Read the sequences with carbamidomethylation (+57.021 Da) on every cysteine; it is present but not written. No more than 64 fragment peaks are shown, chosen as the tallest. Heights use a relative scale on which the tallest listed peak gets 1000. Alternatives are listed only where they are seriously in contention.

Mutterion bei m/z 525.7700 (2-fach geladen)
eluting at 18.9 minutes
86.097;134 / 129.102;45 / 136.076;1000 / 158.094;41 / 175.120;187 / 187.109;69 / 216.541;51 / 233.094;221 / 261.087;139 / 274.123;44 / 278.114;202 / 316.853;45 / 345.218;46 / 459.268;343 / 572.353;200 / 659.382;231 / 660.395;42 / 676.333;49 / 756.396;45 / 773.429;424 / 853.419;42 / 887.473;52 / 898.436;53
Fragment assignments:
175.120,y(1) +R
459.268,y(4) +NAV
572.353,y(5) +I
659.382,y(6) +S
773.429,y(7) +N
887.473,y(8) +N
278.114,b(2) +YN
158.094,y(1)-NH3
756.396,y(7)-NH3
261.087,b(2)-NH3
86.097,imm L/I
136.076,imm Y
Candidates:
1) YNNSINAVR, 99%
Modified residues: none; Monoisotopic mass: 1049.5254 Da; Precursor error: +0.0 ppm; Backbone bonds with an ion: 6 of 8; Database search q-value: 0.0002; Observed mass: 1049.525 Da; Residues the ladder does not order: N6-V8

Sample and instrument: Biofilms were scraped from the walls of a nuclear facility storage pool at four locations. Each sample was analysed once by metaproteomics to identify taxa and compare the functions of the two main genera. Sample details: organism: biofilm bacterial community (Sphingomonas, Caulobacter, Acidovorax); material: biofilm scraped from pool wall; setting: storage pool for radioactive materials in a nuclear facility. The protease here was trypsin. MS used: Q Exactive HF.